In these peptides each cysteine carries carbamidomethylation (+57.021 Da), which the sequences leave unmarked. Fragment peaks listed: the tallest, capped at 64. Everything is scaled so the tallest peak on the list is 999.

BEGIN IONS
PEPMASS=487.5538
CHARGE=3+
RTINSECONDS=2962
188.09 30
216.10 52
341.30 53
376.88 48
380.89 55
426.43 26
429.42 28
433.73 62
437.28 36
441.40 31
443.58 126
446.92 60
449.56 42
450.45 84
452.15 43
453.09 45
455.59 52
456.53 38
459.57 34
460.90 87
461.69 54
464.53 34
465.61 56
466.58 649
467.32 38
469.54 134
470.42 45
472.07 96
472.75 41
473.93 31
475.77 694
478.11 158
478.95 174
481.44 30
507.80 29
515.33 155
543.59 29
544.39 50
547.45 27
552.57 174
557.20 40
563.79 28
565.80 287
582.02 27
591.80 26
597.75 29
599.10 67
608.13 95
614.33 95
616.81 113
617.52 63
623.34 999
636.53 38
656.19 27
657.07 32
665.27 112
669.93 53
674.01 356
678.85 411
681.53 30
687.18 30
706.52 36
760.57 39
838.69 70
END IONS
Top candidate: NTDTYNAHDIMR[+10.0083]
Certainty: near certain, 99%
Modified residues: a heavy SILAC label on R12
Mass error: +0.4 ppm
Bond coverage: 6 of 11
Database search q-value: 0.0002
Explained peaks:
y10^2 623.34
y11^2 674.01
y9^2 565.80
y8^2 515.33
y11-NH3^2 or y11-H2O^2 665.27
y10-H2O^2 614.33
b8-H2O^2 450.45
y7^2 433.73
b2 216.10
y4 544.39
a2 188.09

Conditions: The origin of the sample is Staphylococcus aureus subsp. aureus str. Newman. Enzyme used for proteolysis: trypsin. For these spectra the fragmentation method was CID. Low-resolution MS/MS; allow 0.5 m/z on fragment masses.